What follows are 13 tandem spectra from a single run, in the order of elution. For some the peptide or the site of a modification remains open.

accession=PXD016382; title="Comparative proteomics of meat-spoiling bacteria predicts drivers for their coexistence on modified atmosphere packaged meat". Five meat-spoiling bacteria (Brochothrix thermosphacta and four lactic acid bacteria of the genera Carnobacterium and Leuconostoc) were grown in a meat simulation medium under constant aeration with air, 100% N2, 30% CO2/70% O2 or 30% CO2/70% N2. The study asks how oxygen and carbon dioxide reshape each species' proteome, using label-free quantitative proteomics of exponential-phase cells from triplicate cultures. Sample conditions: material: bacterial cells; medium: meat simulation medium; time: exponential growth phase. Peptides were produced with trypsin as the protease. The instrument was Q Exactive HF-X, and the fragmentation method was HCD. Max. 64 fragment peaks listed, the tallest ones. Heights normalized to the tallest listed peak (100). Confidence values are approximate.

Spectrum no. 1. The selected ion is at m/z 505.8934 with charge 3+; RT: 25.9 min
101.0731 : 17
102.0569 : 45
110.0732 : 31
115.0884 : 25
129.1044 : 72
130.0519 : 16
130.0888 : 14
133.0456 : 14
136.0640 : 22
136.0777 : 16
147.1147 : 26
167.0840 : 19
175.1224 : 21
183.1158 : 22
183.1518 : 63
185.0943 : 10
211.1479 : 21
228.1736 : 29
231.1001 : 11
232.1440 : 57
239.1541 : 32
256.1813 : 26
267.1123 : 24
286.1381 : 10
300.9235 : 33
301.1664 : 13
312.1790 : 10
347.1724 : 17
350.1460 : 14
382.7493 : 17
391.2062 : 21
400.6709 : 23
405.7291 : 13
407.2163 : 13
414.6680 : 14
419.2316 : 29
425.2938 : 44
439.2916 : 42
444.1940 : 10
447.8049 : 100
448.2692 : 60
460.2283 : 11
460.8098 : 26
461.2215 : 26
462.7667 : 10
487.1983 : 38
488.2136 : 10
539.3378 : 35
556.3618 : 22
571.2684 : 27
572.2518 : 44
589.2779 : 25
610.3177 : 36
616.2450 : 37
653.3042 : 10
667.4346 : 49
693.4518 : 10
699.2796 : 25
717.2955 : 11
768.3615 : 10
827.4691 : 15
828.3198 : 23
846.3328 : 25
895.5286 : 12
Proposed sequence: HEGYETEVQ[Ammonia-loss]NNGR
How sure: low
Also possible: HEGYETEVQNN[Ammonia-loss]GR [very low]; HEGYETEVQN[Ammonia-loss]NGR [very low]
Localization is not certain.
Observed mass: 1514.658 Da
Assigned peaks, assuming the first: E immonium = 102.06 | H immonium = 110.07 | Y immonium = 136.08 | y1 = 175.12 | y2 = 232.14 | b2 = 267.11 | y5²⁺ = 286.14 | b6-H2O²⁺ = 350.15 | b7-H2O²⁺ = 414.67 | y4 = 460.23 | b4 = 487.20 | y5 = 571.27 | b5 = 616.25 | y6-NH3 = 653.30 | b6-H2O = 699.28 | b6 = 717.30 | b7-H2O = 828.32 | b7 = 846.33

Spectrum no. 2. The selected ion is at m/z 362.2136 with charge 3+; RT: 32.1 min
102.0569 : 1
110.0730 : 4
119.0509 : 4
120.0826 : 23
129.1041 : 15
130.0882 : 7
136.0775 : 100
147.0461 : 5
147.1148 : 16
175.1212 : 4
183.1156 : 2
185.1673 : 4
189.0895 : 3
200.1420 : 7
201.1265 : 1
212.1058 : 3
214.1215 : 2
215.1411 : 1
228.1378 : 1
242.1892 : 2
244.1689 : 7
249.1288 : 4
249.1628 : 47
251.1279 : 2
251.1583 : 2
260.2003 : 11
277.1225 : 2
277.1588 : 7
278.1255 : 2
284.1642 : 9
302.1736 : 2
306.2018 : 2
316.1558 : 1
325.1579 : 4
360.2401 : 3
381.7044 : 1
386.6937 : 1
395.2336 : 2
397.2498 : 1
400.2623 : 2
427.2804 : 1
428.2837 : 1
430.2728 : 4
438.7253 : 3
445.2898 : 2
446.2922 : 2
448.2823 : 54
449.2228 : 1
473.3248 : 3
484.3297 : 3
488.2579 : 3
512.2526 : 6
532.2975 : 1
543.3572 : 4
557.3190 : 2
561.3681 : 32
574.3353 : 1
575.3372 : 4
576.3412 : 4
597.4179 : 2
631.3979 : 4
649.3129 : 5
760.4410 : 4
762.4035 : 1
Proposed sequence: PNIESAIK[Carbamidomethyl]R
How sure: low
Also possible: none
Observed mass: 1083.619 Da
Assigned peaks: E immonium = 102.06 | y1 = 175.12 | b2 = 212.11 | y2 = 360.24 | y3 = 473.32 | y5 = 631.40 | y6 = 760.44

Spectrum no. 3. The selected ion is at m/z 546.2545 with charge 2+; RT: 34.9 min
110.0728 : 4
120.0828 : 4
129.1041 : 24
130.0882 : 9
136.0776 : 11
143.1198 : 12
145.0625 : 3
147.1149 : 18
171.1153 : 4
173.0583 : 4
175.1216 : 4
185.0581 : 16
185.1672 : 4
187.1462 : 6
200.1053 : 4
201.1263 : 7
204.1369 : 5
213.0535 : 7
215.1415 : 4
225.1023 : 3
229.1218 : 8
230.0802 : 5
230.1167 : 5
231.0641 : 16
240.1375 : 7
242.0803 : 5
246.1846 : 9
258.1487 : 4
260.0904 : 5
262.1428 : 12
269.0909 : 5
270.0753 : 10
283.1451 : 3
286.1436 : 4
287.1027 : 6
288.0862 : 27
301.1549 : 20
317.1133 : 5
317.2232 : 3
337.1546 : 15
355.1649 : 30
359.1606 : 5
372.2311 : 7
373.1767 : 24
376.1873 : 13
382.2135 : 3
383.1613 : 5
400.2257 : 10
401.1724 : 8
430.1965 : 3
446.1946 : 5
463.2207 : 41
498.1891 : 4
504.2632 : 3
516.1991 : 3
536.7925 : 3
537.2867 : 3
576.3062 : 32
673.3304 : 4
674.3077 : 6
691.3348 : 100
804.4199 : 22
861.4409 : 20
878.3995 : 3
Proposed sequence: DN[Deamidated]GIDLSNDK
How sure: very high
Also possible: none
Calculated mass: 1090.4778 Da; Observed mass: 1090.494 Da
Assigned peaks: y1-H2O = 129.10 | y1-NH3 = 130.09 | int(GI-CO) = 143.12 | int(N[Deamidated]G-CO) = 145.06 | y1 = 147.11 | int(GI) = 171.12 | int(N[Deamidated]G) = 173.06 | int(LS) = 201.13 | b2-H2O = 213.05 | int(ID) = 229.12 | int(ND) = 230.08 | b2 = 231.06 | a3 = 260.09 | y2 = 262.14 | b3-H2O = 270.08 | int(N[Deamidated]GI) = 286.14 | b3 = 288.09 | int(SND) = 317.11 | y3-NH3 = 359.16 | a4 = 373.18 | y3 = 376.19 | b4-H2O = 383.16 | b4 = 401.17 | int(DLSN) = 430.20 | y4-NH3 = 446.19 | y4 = 463.22 | b5-H2O = 498.19 | b5 = 516.20 | y5 = 576.31 | y6-H2O = 673.33 | y6-NH3 = 674.31 | y6 = 691.33 | y7 = 804.42 | y8 = 861.44

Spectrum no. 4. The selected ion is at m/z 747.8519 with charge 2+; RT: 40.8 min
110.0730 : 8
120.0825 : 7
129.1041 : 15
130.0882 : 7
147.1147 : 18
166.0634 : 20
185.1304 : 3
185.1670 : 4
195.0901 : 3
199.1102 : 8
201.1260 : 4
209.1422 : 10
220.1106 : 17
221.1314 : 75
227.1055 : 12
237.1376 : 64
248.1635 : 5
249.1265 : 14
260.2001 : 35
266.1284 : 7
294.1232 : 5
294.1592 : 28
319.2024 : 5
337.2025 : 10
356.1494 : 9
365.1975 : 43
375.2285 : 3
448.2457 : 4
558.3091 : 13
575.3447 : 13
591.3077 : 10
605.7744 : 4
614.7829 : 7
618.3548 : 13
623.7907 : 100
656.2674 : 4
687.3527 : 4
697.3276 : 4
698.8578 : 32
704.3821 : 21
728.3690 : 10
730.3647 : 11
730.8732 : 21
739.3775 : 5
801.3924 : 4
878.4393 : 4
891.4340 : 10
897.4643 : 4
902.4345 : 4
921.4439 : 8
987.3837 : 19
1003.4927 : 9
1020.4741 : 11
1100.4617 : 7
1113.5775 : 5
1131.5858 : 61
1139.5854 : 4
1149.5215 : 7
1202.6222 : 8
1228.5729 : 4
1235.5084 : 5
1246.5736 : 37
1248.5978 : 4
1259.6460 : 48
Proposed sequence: TFPEEYHSEDLK
How sure: very high
Also possible: none
Calculated mass: 1493.6674 Da; Observed mass: 1493.689 Da
Assigned peaks: H immonium = 110.07 | F immonium = 120.08 | y1-H2O = 129.10 | y1-NH3 = 130.09 | y1 = 147.11 | a2 = 221.13 | b2 = 249.13 | y2 = 260.20 | int(PEE) = 356.15 | y3 = 375.23 | y5 = 591.31 | y10-H2O²⁺ = 614.78 | y10²⁺ = 623.79 | y11²⁺ = 697.33 | y6 = 728.37 | y7 = 891.43 | y8 = 1020.47 | y9 = 1149.52 | y10-H2O = 1228.57 | b10 = 1235.51 | y10 = 1246.57

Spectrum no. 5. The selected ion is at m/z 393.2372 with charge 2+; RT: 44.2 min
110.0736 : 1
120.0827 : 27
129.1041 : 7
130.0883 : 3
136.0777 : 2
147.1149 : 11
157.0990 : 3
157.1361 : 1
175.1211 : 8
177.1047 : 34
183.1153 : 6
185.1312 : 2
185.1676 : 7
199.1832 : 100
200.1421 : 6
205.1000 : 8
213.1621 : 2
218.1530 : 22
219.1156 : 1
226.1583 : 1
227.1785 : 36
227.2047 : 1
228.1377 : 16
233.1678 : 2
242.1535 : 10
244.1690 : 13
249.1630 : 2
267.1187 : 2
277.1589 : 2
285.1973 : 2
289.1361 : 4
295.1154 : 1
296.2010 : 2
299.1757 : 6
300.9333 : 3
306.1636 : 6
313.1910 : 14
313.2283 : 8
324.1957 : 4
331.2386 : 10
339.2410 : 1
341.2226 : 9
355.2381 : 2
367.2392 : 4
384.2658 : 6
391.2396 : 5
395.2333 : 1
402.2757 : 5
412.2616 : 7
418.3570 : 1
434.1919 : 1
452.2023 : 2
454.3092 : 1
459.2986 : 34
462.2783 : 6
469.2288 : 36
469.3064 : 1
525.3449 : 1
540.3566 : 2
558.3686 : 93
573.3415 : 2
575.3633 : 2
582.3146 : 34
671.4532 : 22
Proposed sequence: [Glu->pyro-Glu]-EVIAFPK
How sure: low
Also possible: none
Observed mass: 784.460 Da
Assigned peaks: F immonium = 120.08 | y1-H2O = 129.10 | y1-NH3 = 130.09 | y1 = 147.11 | a2 = 183.12 | y2-H2O = 226.16 | y2 = 244.17 | a3 = 296.20 | b3 = 324.20 | a4 = 367.24 | y3 = 391.24 | b4 = 395.23 | y4 = 462.28 | y5 = 575.36

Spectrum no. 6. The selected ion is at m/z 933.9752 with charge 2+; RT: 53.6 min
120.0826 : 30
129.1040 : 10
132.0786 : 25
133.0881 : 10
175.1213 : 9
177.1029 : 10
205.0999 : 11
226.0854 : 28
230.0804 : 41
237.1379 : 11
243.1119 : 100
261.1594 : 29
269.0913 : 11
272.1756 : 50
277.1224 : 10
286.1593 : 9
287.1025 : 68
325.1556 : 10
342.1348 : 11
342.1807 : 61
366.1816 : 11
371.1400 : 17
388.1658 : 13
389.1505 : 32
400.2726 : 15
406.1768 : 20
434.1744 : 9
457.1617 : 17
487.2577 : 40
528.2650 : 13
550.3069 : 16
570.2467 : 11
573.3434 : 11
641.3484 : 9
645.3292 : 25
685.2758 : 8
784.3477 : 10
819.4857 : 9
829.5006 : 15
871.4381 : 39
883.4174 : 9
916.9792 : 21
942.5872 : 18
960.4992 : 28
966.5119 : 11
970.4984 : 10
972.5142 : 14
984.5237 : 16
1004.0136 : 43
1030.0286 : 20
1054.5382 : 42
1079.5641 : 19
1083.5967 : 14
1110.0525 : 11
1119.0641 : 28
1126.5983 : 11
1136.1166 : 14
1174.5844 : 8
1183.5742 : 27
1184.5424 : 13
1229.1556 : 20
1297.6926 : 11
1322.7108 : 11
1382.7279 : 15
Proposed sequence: DPDEIDVVIPANDDAIR
How sure: high
Also possible: none
Calculated mass: 1865.9007 Da; Observed mass: 1865.936 Da
Assigned peaks: y1 = 175.12 | b4 = 457.16 | b5 = 570.25 | b6 = 685.28 | b7 = 784.35 | y8 = 871.44 | b8 = 883.42 | y9-H2O = 966.51 | y9 = 984.52 | y10 = 1083.60 | y12 = 1297.69

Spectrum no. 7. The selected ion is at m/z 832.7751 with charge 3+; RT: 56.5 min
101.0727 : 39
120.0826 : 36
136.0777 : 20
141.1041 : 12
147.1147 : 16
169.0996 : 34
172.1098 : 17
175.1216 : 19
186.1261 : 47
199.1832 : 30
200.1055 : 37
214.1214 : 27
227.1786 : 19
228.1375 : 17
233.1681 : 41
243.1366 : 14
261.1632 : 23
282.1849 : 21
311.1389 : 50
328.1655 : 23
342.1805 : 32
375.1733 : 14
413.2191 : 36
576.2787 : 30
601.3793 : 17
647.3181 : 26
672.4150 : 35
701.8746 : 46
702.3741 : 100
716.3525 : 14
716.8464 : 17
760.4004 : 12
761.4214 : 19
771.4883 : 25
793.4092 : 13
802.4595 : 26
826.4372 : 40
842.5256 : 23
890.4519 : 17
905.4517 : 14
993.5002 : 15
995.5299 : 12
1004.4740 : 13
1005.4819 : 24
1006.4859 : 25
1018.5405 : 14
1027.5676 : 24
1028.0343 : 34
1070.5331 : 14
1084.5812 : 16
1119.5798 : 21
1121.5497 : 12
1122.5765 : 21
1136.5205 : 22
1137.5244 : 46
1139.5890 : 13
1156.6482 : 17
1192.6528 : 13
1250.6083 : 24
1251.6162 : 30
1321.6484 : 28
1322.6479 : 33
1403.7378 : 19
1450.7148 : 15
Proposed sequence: QAQISM[Oxidation]LGEHQ[Deamidated]VENAAVALEALR at M+1
How sure: low
Also possible: QAQISM[Oxidation]LGEHQVENAAVALEALR at M+2 [very low]
The 1 Da shift has two readings: isotope or deamidation.
Observed mass: 2495.303 Da (M+1 peak)
Assigned peaks, assuming the first: a1 = 101.07 | a2 = 172.11 | y1 = 175.12 | b2 = 200.11 | b3-NH3 = 311.14 | b3 = 328.17 | y5 = 601.38 | y6 = 672.42 | y14²⁺ = 761.42 | y7 = 771.49 | parent-H2O³⁺ = 826.44 | y8 = 842.53 | y19²⁺ = 1028.03 | y20²⁺ = 1084.58 | y21-H2O²⁺ = 1139.59 | y11 = 1156.65 | b12-H2O = 1321.65 | b12-H2O isotope = 1322.65

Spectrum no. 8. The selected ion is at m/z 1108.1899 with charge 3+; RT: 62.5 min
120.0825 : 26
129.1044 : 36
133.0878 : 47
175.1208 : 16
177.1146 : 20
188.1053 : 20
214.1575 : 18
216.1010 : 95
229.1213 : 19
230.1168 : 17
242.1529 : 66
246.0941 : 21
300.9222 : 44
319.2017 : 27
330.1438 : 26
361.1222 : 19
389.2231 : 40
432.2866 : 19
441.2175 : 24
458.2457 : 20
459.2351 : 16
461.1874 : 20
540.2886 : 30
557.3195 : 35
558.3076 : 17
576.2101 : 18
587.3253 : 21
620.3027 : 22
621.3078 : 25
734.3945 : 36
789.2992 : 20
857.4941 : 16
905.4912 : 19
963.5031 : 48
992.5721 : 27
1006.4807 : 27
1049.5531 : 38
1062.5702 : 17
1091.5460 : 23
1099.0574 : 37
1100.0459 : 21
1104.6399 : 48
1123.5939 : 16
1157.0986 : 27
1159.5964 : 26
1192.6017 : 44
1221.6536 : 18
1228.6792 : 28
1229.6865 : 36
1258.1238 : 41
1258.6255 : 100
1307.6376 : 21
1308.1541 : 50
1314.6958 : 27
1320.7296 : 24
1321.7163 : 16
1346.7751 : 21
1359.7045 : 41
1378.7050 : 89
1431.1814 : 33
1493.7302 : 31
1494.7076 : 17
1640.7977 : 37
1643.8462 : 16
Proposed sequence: NTNMDMVMAMNMGGDDFVNKPFSIEVLTAK at M+2
How sure: moderate
Also possible: NTNMDMVMAMN[Deamidated]MGGDDFVNKPFSIEVLTAK at M+1 [very low]
The 1 Da shift has two readings: isotope or deamidation.
Observed mass: 3321.548 Da (M+2 peak)
Assigned peaks, assuming the first: F immonium = 120.08 | y1-H2O = 129.10 | a2 = 188.11 | b2 = 216.10 | int(MGG) = 246.09 | y3 = 319.20 | b3 = 330.14 | int(NMD) = 361.12 | y4 = 432.29 | b4 = 461.19 | b5 = 576.21 | b7-NH3 = 789.30 | y20²⁺ = 1091.55 | y10 = 1104.64 | y21²⁺ = 1157.10 | y22²⁺ = 1192.60 | y23²⁺ = 1258.12 | y23²⁺ isotope = 1258.63 | y24²⁺ = 1307.64 | y12 = 1346.78

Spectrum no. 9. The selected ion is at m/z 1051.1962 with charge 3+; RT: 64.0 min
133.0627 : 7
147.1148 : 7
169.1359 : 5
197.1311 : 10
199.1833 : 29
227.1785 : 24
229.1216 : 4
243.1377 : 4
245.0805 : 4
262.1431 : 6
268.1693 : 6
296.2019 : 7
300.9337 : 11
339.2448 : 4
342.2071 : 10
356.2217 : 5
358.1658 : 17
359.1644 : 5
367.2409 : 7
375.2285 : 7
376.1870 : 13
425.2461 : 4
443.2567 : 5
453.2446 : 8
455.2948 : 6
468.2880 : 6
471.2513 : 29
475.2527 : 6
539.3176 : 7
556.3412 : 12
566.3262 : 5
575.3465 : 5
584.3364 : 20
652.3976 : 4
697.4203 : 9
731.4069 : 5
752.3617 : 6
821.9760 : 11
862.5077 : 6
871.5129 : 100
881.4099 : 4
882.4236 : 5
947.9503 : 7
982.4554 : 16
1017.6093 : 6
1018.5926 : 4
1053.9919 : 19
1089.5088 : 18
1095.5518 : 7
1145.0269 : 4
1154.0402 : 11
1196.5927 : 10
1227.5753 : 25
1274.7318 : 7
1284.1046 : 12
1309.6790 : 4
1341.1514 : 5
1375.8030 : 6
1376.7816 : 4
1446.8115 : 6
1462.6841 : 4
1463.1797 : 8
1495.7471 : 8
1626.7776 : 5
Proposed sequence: LLEDLLFEAPDMHMGEITITENYVNDK at M+1
How sure: high
Also possible: none
Calculated mass: 3149.4937 Da; Observed mass: 3150.567 Da (M+1 peak)
Assigned peaks: y1 = 147.11 | a2 = 199.18 | b2 = 227.18 | int(DL) = 229.12 | int(LE) = 243.14 | int(ED) = 245.08 | y2 = 262.14 | int(DLL) = 342.21 | b3 = 356.22 | int(LED) = 358.17 | y3-NH3 = 359.16 | y3 = 376.19 | a4 = 443.26 | b4-H2O = 453.24 | b4 = 471.25 | y4 = 475.25 | a5 = 556.34 | b5-H2O = 566.33 | b5 = 584.34 | b6 = 697.42 | y6 = 752.36 | y7 = 881.41 | y15²⁺ = 882.42 | y16²⁺ = 947.95 | y8 = 982.46 | y18²⁺ = 1053.99 | y19²⁺ = 1089.51 | y9 = 1095.55 | y20-H2O²⁺ = 1145.03 | y20²⁺ = 1154.04 | y10 = 1196.59 | y21²⁺ = 1227.58 | y22²⁺ = 1284.10 | y11 = 1309.68 | y25²⁺ = 1462.68 | y25²⁺ isotope = 1463.18 | y13 = 1495.75 | y14 = 1626.78

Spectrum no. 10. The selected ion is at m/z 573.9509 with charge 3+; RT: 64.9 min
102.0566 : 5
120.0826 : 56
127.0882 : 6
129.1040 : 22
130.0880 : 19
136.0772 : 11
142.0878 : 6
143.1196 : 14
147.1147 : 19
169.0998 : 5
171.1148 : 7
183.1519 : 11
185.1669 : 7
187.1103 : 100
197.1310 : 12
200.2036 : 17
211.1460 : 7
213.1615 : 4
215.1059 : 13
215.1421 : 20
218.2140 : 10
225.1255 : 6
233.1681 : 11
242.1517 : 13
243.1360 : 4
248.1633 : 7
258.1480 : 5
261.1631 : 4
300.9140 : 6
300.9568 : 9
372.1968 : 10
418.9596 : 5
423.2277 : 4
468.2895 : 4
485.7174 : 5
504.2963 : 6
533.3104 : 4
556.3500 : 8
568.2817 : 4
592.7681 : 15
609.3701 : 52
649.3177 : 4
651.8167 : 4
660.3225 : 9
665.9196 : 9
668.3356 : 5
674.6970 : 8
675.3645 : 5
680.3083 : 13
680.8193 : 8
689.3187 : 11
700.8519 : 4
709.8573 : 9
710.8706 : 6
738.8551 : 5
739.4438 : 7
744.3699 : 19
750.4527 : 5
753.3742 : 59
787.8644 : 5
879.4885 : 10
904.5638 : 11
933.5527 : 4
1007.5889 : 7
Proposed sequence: DVSVVSLPSFDLFEK with a calcium ion in place of two protons (+37.947 Da) (unlocalised)
How sure: very low
Also possible: none
Observed mass: 1718.831 Da
Assigned peaks: E immonium = 102.06 | F immonium = 120.08 | y1-H2O = 129.10 | y1-NH3 = 130.09 | y1 = 147.11 | int(LP-CO) = 183.15 | a2 = 187.11 | int(LP) = 211.15 | b2 = 215.11 | int(LF-CO) = 233.17 | y2-H2O = 258.15 | int(LF) = 261.16 | y3 = 423.23 | y11²⁺ = 660.32 | y12-H2O²⁺ = 700.85 | y12²⁺ = 709.86 | y13-H2O²⁺ = 744.37 | y13²⁺ = 753.37

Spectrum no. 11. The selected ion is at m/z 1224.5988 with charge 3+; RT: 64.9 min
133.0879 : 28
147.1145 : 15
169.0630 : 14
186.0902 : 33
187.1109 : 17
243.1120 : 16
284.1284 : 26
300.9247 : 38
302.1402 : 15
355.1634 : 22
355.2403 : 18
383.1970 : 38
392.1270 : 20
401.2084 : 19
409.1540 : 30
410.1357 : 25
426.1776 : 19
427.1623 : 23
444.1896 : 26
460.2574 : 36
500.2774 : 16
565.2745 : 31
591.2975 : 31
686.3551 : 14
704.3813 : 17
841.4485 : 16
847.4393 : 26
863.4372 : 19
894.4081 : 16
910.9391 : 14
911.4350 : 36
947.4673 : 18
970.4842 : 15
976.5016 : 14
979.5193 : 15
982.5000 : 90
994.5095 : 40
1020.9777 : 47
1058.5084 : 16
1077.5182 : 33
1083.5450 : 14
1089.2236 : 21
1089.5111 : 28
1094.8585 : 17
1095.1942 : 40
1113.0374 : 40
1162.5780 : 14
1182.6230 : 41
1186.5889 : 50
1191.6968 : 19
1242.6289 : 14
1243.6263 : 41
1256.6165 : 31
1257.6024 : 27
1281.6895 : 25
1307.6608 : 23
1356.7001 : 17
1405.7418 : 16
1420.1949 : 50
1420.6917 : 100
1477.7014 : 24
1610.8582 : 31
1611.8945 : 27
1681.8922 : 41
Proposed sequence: M[Oxidation]GGKGQGSNPEQLFALGYSAC[Carbamidomethyl]FNSALEHIMGQQK
How sure: high
Also possible: none
Calculated mass: 3670.6967 Da; Observed mass: 3670.775 Da
Assigned peaks: y1 = 147.11 | y4 = 460.26 | y5 = 591.30 | y6 = 704.38 | y7 = 841.45 | y16²⁺ = 910.94 | y8 = 970.48 | y18²⁺ = 1020.98 | y19²⁺ = 1077.52 | y20²⁺ = 1113.04 | y25²⁺ = 1420.19 | y25²⁺ isotope = 1420.69

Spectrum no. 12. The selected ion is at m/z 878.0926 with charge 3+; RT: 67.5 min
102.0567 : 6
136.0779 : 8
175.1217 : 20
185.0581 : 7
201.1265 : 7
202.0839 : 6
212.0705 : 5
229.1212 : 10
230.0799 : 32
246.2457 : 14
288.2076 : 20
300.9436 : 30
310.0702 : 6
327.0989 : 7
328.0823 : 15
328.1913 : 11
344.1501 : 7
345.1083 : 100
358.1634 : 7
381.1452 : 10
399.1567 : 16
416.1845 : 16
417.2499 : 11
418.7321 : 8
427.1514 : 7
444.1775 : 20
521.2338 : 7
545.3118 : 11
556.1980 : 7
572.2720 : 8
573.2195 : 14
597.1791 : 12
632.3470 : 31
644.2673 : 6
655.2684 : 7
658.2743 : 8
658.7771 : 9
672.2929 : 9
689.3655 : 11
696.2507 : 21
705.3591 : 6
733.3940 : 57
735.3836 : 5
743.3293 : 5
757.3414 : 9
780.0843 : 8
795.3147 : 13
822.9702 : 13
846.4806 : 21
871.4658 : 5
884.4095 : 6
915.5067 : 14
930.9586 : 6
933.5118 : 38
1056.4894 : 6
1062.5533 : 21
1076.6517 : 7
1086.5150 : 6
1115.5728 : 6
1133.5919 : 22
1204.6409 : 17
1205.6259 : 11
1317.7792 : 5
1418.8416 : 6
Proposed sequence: DNDVEVVYLEDLAAESLTSQELR, carrying an aluminium ion in place of three protons (+23.958 Da) at an undetermined site
How sure: high
Also possible: none
Observed mass: 2631.256 Da
Assigned peaks: E immonium = 102.06 | Y immonium = 136.08 | y1 = 175.12 | int(SL) = 201.13 | a2 = 202.08 | b2-H2O = 212.07 | int(DL) = 229.12 | b2 = 230.08 | y2 = 288.21 | b3-H2O = 327.10 | b3-NH3 = 328.08 | b3 = 345.11 | int(LED) = 358.16 | a4 = 416.18 | y3 = 417.25 | b4-NH3 = 427.15 | b4 = 444.18 | int(YLED) = 521.23 | y4 = 545.31 | b5 = 597.18 | y5 = 632.35 | b6 = 696.25 | y6 = 733.39 | b7 = 795.31 | y7 = 846.48 | y8-H2O = 915.51 | y8 = 933.51 | y9 = 1062.55 | y10-H2O = 1115.57 | y10 = 1133.59 | y11 = 1204.64

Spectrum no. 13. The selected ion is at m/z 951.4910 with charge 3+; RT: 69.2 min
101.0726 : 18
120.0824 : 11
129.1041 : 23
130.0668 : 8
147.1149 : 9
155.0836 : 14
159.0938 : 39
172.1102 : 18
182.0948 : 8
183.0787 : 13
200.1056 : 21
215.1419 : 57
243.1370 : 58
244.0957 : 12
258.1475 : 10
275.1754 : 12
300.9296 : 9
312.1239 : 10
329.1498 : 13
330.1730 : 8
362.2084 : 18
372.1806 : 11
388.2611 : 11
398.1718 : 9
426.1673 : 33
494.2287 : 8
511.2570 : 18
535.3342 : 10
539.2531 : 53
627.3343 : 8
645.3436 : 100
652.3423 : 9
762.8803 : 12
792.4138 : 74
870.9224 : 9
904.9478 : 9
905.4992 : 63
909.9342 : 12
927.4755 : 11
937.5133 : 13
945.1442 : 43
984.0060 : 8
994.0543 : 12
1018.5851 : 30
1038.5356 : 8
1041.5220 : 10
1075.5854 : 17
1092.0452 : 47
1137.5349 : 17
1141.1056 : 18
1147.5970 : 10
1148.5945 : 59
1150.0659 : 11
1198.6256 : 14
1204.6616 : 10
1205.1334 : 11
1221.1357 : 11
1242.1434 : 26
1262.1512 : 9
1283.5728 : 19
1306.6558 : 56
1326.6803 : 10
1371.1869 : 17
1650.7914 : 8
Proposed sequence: QAQ[Deamidated]NIITDLLTDLKTDC[Carbamidomethyl]ENEFLQK at M+1
How sure: high
Also possible: none
Calculated mass: 2850.3957 Da; Observed mass: 2851.451 Da (M+1 peak)
Assigned peaks: a1 = 101.07 | F immonium = 120.08 | y1-H2O = 129.10 | y1 = 147.11 | a2 = 172.11 | b2-H2O = 182.09 | b2-NH3 = 183.08 | b2 = 200.11 | y2-NH3 = 258.15 | y2 = 275.18 | b3-NH3 = 312.12 | b3 = 329.15 | int(ITD) = 330.17 | y3 = 388.26 | b4-NH3 = 426.17 | y4 = 535.33 | b5-NH3 = 539.25 | b6-NH3 = 652.34 | y12²⁺ = 762.88 | y14²⁺ = 870.92 | parent-H2O³⁺ = 945.14 | y16²⁺ = 984.01 | y17²⁺ = 1041.52 | y18²⁺ = 1092.05 | y19²⁺ = 1148.59 | b20-H2O²⁺ = 1150.07 | y20²⁺ = 1205.13 | y21²⁺ = 1262.15 | y10 = 1283.57 | y22²⁺ = 1326.68